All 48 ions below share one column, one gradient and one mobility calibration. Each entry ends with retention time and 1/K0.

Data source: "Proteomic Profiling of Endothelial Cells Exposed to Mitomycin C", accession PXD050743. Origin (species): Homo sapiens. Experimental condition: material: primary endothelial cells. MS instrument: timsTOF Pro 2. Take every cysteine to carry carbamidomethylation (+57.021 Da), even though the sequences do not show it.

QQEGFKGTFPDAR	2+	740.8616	18.3	0.999
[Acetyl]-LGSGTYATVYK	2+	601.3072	19.6	0.934
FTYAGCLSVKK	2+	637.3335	20.2	0.979
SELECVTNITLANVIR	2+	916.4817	54.8	1.129
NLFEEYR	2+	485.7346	25.5	0.841
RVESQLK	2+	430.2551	6.0	0.803
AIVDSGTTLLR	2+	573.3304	30.3	0.907
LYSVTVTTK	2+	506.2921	19.5	0.869
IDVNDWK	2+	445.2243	21.7	0.763
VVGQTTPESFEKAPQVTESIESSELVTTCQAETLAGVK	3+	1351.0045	51.7	1.177
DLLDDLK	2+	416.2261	37.3	0.769
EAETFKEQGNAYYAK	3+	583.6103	13.4	0.868
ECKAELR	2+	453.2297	6.1	0.818
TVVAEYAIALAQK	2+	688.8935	42.4	1.050
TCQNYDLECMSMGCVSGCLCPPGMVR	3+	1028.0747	50.2	1.170
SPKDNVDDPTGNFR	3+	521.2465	13.9	0.783
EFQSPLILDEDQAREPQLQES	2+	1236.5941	45.6	1.292
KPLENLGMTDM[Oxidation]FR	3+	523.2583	28.6	0.769
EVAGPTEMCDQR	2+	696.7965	12.6	0.963
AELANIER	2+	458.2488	14.8	0.825
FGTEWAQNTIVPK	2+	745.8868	37.9	1.016
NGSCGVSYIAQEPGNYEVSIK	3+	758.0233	35.8	0.995
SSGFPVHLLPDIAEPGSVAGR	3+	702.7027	52.4	0.882
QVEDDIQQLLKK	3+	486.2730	35.7	0.792
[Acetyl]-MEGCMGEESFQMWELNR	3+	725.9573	57.1	0.942
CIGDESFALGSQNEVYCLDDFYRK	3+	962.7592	51.4	1.036
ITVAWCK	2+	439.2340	23.3	0.779
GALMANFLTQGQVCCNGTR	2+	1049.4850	44.1	1.195
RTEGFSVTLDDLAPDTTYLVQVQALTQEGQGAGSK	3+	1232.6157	59.5	1.168
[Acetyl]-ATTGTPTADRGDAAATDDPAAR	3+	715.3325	13.9	0.980
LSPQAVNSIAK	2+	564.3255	19.6	0.890
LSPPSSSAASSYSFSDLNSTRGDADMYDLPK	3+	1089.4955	42.9	1.077
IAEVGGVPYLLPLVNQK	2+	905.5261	58.3	1.127
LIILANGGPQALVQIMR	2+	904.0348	60.3	1.131
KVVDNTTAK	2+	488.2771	5.0	0.800
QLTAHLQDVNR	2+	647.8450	14.4	0.947
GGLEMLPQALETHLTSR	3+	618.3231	50.6	0.839
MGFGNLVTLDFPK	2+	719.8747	58.4	1.019
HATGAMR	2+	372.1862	7.2	0.749
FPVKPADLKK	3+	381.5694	15.1	0.707
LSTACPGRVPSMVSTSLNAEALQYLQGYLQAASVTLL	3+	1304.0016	64.1	1.260
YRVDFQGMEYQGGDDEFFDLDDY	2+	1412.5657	57.8	1.365
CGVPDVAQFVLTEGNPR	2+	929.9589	52.8	1.131
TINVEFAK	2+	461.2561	23.9	0.810
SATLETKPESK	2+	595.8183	7.2	0.931
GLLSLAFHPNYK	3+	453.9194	43.3	0.827
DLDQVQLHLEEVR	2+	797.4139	36.4	1.098
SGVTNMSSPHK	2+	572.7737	7.4	0.885